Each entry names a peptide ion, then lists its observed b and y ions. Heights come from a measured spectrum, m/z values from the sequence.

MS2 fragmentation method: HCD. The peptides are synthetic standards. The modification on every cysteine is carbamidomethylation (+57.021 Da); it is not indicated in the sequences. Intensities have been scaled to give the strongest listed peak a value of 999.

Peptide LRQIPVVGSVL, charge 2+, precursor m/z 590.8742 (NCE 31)
132.1019 = 256 (y1+)
231.1703 = 290 (y2+)
304.6976 = 267 (b5++)
354.2318 = 174 (b6++)
403.7660 = 244 (b7++)
432.2767 = 232 (b8++)
475.7927 = 151 (b9++)
511.3351 = 488 (b4+)
707.4563 = 999 (b6+)
806.5247 = 372 (b7+)
863.5461 = 290 (b8+)
950.5782 = 801 (b9+)
1049.6466 = 163 (b10+)

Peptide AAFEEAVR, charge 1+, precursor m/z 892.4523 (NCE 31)
175.1190 = 999 (y1+)
274.1874 = 120 (y2+)
290.1499 = 240 (b3+)
345.2245 = 549 (y3+)
419.1925 = 170 (b4+)
474.2671 = 749 (y4+)
548.2351 = 390 (b5+)
619.2722 = 310 (b6+)
718.3406 = 160 (b7+)

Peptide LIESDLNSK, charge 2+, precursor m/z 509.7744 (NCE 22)
227.1754 = 599 (b2+)
234.1448 = 20 (y2+)
348.1878 = 20 (y3+)
356.2180 = 70 (b3+)
396.6903 = 20 (y7++)
453.2324 = 70 (y8++)
461.2718 = 30 (y4+)
576.2988 = 30 (y5+)
663.3308 = 180 (y6+)
792.3734 = 999 (y7+)
905.4575 = 60 (y8+)

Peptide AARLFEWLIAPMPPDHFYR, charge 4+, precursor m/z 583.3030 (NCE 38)
175.1190 = 80 (y1+)
299.1826 = 40 (b3+)
311.6584 = 40 (y4++)
338.1823 = 30 (y2+)
369.1719 = 30 (y5++)
387.1833 = 30 (y9+++)
417.6983 = 220 (y6++)
437.7321 = 30 (b7++)
466.2247 = 999 (y7++)
485.2507 = 50 (y3+)
494.2742 = 30 (b8++)
531.7449 = 30 (y8++)
559.3351 = 40 (b5+)
580.2713 = 20 (y9++)
615.7899 = 30 (y10++)
622.3096 = 290 (y4+)
688.3777 = 410 (b6+)
737.3365 = 80 (y5+)
834.3893 = 300 (y6+)
874.4570 = 350 (b7+)
931.4421 = 430 (y7+)
987.5411 = 230 (b8+)
1062.4825 = 60 (y8+)
1100.6251 = 10 (b9+)
1159.5353 = 30 (y9+)

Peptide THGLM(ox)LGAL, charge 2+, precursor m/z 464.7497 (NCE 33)
132.1019 = 999 (y1+)
203.1390 = 360 (y2+)
239.1139 = 210 (b2+)
260.1605 = 50 (y3+)
278.6310 = 410 (b5++)
296.1353 = 190 (b3+)
335.1731 = 130 (b6++)
363.6838 = 150 (b7++)
409.2194 = 360 (b4+)
556.2548 = 959 (b5+)
669.3389 = 130 (b6+)
726.3604 = 649 (b7+)
797.3975 = 360 (b8+)

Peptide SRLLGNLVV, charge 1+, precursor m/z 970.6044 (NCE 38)
217.1547 = 77 (y2+)
244.1404 = 999 (b2+)
357.2245 = 346 (b3+)
470.3085 = 192 (b4+)
527.3300 = 192 (b5+)
641.3729 = 692 (b6+)
727.4713 = 77 (y7+)
754.4570 = 384 (b7+)
853.5254 = 307 (b8+)
883.5724 = 154 (y8+)

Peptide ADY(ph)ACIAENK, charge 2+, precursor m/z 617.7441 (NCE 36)
147.1128 = 270 (y1+)
187.0713 = 280 (b2+)
261.1557 = 689 (y2+)
390.1983 = 210 (y3+)
430.1010 = 999 (b3+)
461.2354 = 849 (y4+)
501.1381 = 290 (b4+)
574.3195 = 320 (y5+)
661.1688 = 120 (b5+)
734.3502 = 380 (y6+)
774.2528 = 30 (b6+)
805.3873 = 440 (y7+)
1048.4169 = 190 (y8+)
1163.4438 = 30 (y9+)

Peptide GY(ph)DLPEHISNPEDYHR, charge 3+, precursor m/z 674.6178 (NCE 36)
175.1190 = 180 (y1+)
301.0584 = 310 (b2+)
312.1779 = 50 (y2+)
408.6854 = 150 (y6++)
416.0854 = 999 (b3+)
446.6655 = 30 (b7++)
475.2412 = 280 (y3+)
529.1694 = 40 (b4+)
590.2681 = 190 (y4+)
634.2944 = 140 (y10++)
719.3107 = 110 (y5+)
747.3420 = 100 (y12++)
803.8840 = 10 (y13++)
816.3635 = 500 (y6+)
861.3975 = 20 (y14++)
892.3237 = 50 (b7+)
930.4064 = 120 (y7+)
1005.4077 = 30 (b8+)
1017.4385 = 400 (y8+)
1130.5225 = 190 (y9+)
1206.4827 = 20 (b10+)
1267.5814 = 20 (y10+)
1396.6240 = 10 (y11+)

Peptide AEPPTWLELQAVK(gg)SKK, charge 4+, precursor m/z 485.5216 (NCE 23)
201.0870 = 150 (b2+)
387.7452 = 10 (y6++)
419.9224 = 50 (y10+++)
451.7745 = 30 (y7++)
481.9488 = 30 (y11+++)
496.2402 = 30 (b5+)
508.3166 = 100 (y8++)
547.9823 = 40 (y13+++)
572.8379 = 400 (y9++)
580.3332 = 999 (y14+++)
604.3777 = 10 (y4+)
629.3799 = 210 (y10++)
682.3195 = 100 (b6+)
722.4196 = 30 (y11++)

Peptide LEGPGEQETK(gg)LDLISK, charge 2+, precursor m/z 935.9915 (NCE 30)
147.1128 = 90 (y1+)
234.1448 = 659 (y2+)
243.1339 = 110 (b2+)
300.1554 = 70 (b3+)
347.2289 = 230 (y3+)
397.2082 = 20 (b4+)
454.2296 = 30 (b5+)
460.3130 = 260 (y4+)
575.3399 = 190 (y5+)
583.2722 = 70 (b6+)
688.4240 = 160 (y6+)
706.3386 = 30 (b12++)
711.3308 = 50 (b7+)
762.8807 = 30 (b13++)
786.4174 = 579 (y13++)
814.9282 = 999 (y14++)
840.3734 = 40 (b8+)
879.4494 = 140 (y15++)
930.5618 = 110 (y7+)
941.4211 = 60 (b9+)
1031.6095 = 210 (y8+)
1160.6521 = 200 (y9+)
1183.5590 = 30 (b10+)
1288.7107 = 140 (y10+)
1296.6431 = 30 (b11+)
1417.7533 = 40 (y11+)
1474.7748 = 50 (y12+)
1524.7540 = 30 (b13+)
1571.8275 = 30 (y13+)
1628.8490 = 50 (y14+)
1637.8381 = 40 (b14+)

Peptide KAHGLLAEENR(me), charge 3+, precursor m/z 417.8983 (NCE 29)
169.1028 = 10 (b3++)
189.1346 = 160 (y1+)
197.6135 = 30 (b4++)
200.1394 = 30 (b2+)
254.1555 = 150 (b5++)
303.1775 = 330 (y2+)
310.6976 = 250 (b6++)
316.6536 = 20 (y5++)
337.1983 = 40 (b3+)
346.2161 = 130 (b7++)
373.1956 = 10 (y6++)
394.2197 = 110 (b4+)
410.7374 = 30 (b8++)
432.2201 = 549 (y3+)
507.3038 = 420 (b5+)
526.7778 = 20 (y9++)
561.2627 = 799 (y4+)
620.3879 = 150 (b6+)
632.2998 = 999 (y5+)
691.4250 = 70 (b7+)
745.3839 = 150 (y6+)
820.4676 = 10 (b8+)
915.4894 = 20 (y8+)